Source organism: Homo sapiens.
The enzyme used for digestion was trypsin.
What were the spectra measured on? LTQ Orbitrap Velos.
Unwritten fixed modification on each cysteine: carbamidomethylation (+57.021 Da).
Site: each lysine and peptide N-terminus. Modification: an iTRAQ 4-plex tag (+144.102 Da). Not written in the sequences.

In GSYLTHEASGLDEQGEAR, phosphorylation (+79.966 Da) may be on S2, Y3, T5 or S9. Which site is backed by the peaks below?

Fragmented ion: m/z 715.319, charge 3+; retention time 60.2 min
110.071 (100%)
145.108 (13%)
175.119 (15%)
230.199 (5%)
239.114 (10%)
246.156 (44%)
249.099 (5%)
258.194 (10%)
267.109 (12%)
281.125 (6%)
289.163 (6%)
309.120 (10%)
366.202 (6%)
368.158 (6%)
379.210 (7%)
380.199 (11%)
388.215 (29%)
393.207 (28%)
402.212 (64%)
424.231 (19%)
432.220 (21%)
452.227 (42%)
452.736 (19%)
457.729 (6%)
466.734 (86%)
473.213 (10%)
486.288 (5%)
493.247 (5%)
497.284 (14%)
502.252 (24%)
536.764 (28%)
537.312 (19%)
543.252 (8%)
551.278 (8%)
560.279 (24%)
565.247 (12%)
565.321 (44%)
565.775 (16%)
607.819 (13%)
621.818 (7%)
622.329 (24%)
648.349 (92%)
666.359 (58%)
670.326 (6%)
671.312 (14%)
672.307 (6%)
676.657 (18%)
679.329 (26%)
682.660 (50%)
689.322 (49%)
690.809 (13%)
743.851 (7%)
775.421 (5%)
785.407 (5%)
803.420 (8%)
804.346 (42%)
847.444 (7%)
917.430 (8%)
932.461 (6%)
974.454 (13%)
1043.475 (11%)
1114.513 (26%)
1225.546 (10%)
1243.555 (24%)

The evidence from b6^2+ at 402.212, b7^2+ at 466.734 and b5 at 666.359 fits S9 and not T5. b6^2+ at 402.212, b7^2+ at 466.734 and b5 at 666.359 can be matched with the modification on S9, but not with it on Y3. Evidence: b6^2+ at 402.212, b7^2+ at 466.734 and b5 at 666.359. Fits S9. Does not fit S2. Position of the modification: S9. Written out: GSYLTHEAS[Phospho]GLDEQGEAR.

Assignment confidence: 99%
Fragment matches: 110.07 = immonium H, 145.11 = intact tag, 175.12 = y1, 239.11 = internal TH, 246.16 = y2, 249.10 = internal HE-18, 267.11 = internal HE, 289.16 = b2, 368.16 = internal THE, 393.21 = b6-18^2+, 402.21 = b6^2+, 424.23 = a3, 432.22 = y4, 452.23 = b3, 457.73 = b7-18^2+, 466.73 = b7^2+, 493.25 = b8-18^2+, 502.25 = b8^2+, 536.76 = b9-98^2+, 543.25 = y5-17, 560.28 = y5, 621.82 = b11-98^2+, 648.35 = b5-18, 666.36 = b5, 671.31 = y6-18, 679.33 = b12-98^2+, 682.66 = p-98^3+, 689.32 = y6, 690.81 = y13-98^2+, 743.85 = b13-98^2+, 775.42 = a6, 785.41 = b6-18, 803.42 = b6, 804.35 = y7, 917.43 = y8, 932.46 = b7, 974.45 = y9, 1043.48 = y10-98, 1114.51 = y11-98, 1243.56 = y12-98